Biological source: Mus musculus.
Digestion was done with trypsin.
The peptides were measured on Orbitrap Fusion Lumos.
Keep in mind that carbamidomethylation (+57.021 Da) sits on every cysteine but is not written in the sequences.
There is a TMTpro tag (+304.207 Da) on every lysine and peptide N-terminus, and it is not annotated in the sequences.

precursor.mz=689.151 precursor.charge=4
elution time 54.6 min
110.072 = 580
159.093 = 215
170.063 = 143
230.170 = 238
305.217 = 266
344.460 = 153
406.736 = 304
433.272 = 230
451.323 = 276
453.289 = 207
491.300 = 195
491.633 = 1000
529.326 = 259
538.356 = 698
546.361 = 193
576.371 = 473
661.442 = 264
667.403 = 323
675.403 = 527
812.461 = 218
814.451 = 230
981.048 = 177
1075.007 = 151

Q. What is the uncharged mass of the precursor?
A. Neutral mass: 2752.575 Da; formula: (m/z − 1.00728) × 4.

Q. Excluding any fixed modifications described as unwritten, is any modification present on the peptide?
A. Nope.

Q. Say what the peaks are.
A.
110.072 imm. H
159.093 imm. W
305.217 whole tag
406.736 b4++
433.272 b1
451.323 y1
453.289 b6+++
491.633 b7+++
529.326 b8+++
538.356 y2
546.361 b2
667.403 y3
675.403 b3
812.461 b4

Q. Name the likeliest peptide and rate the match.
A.
- QIEHLKDLISDWESK (confident, 99%)

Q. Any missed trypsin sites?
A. 1 skipped, after K6.